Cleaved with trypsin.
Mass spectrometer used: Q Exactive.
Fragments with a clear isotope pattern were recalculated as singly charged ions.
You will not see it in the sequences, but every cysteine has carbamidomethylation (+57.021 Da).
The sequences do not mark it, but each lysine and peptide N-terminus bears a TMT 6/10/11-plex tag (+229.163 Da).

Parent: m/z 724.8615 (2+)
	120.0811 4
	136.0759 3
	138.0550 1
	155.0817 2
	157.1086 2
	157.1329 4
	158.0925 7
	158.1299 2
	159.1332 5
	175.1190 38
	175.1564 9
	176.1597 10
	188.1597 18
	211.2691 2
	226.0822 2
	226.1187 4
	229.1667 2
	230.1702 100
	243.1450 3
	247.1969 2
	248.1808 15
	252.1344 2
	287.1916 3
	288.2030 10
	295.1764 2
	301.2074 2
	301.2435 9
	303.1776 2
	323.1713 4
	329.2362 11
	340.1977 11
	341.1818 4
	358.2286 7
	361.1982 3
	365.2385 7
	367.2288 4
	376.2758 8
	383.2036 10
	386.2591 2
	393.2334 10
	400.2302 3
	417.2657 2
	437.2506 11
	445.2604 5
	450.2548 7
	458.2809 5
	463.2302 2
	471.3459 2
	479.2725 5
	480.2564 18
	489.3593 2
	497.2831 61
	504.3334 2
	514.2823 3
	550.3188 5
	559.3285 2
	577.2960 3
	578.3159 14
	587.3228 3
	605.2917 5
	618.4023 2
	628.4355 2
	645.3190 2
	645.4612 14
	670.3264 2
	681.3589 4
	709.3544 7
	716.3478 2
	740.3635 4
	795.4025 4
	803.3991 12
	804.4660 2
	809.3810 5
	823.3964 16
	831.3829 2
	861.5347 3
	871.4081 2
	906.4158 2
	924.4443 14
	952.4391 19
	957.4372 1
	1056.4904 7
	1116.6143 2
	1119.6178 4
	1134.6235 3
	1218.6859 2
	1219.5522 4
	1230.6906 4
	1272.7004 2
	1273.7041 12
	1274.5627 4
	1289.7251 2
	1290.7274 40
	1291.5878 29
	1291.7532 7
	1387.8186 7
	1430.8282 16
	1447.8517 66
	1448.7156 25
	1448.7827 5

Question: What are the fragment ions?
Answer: 175.1190 y1 +R, 303.1776 y3 +GA, 400.2302 y4 +P, 497.2831 y5 +P, 740.3635 y7 +NE, 871.4081 y8 +M, 1056.4904 y10 +GQ, 393.2334 b1 +Y, 450.2548 b2 +G, 578.3159 b3 +Q, 709.3544 b4 +M, 823.3964 b5 +N, 952.4391 b6 +E, 157.1086 y1-H2O, 158.0925 y1-NH3, 383.2036 y4-NH3, 480.2564 y5-NH3, 365.2385 a1, 550.3188 a3, 681.3589 a4, 795.4025 a5, 924.4443 a6, 716.3478 prec-NH3++, 1448.7156 prec, 226.1187 PGA internal, 252.1344 PPG internal, 323.1713 PPGA internal, 136.0759 immonium Y, 230.1702 tag ion

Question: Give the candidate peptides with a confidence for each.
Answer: YGQMNEPPGAR, probability 99%